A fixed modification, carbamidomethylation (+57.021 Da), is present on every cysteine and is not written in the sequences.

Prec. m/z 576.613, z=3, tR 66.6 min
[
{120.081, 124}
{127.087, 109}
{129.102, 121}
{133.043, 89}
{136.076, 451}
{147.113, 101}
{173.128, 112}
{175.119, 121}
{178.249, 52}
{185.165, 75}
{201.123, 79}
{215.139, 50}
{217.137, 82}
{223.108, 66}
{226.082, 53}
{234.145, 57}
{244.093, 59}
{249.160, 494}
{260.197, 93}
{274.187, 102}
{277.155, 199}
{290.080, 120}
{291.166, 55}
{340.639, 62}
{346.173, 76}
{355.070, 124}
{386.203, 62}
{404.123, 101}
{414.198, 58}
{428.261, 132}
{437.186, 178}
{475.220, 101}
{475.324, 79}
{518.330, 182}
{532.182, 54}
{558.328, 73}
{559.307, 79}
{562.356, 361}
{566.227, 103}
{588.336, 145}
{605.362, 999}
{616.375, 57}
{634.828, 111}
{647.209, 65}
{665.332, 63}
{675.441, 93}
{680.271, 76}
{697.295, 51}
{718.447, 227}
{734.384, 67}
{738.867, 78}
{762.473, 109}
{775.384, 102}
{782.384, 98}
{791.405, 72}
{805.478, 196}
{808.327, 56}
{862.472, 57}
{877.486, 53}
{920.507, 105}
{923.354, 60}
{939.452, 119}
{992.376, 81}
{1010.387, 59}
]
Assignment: YICENQDSISSK(carb)LK
P(correct): 90%
Modifications: carbamylation on K12
Molecular formula: C72H118N20O27S
Theoretical neutral mass: 1726.8196 Da
Cleavages seen: 11 of 13
Protein's organism: Homo sapiens
Precursor neutral mass: 1726.817 Da
Peak identities: 147.11 = y1, 260.20 = y2, 518.33 = y4, 605.36 = y5, 718.45 = y6, 805.48 = y7, 920.51 = y8, 277.16 = b2, 437.19 = b3, 566.23 = b4, 680.27 = b5, 808.33 = b6, 923.35 = b7, 1010.39 = b8, 129.10 = y1-H2O, 588.34 = y5-NH3, 992.38 = b8-H2O, 249.16 = a2, 173.13 = int. SI-CO, 201.12 = int. SI, 226.08 = int. EN-H2O, 244.09 = int. EN, 290.08 = int. CE, 346.17 = int. SSK(carb), 404.12 = int. CEN, 532.18 = int. CENQ, 133.04 = immonium C(cam), 136.08 = immonium Y

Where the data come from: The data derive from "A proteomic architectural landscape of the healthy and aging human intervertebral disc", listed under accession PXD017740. Origin (species): Homo sapiens. Sample details: material: intervertebral disc; extract: 4M guanidine hydrochloride extract, tryptic peptides; fraction: high pH reversed-phase fraction 2. The digestion used trypsin. Instrument: Orbitrap Fusion Lumos, HCD.